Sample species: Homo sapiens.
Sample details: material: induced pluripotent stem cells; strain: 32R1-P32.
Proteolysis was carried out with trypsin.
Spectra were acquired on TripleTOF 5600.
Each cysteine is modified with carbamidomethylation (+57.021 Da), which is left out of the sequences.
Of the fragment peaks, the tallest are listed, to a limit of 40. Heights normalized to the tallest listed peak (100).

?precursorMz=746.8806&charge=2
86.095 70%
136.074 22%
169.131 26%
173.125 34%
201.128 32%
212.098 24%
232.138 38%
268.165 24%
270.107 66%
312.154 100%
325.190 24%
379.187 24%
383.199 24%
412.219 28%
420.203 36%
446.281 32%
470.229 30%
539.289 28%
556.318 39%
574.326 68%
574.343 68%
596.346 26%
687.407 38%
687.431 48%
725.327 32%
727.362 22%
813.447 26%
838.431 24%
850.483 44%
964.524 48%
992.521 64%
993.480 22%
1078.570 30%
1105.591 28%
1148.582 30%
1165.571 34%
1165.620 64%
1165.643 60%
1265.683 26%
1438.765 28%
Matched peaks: {"b3": 383.199, "b4": 470.229, "y5-NH3": 539.289, "y5": 556.318}
Proposed sequence: ERPSGPESPVQGPR
Confidence: possible, 60%
Also possible: LSNPSCFASLAGLR, unlikely, 10%; something else, unlikely, 30%
Precursor neutral mass: 1491.747 Da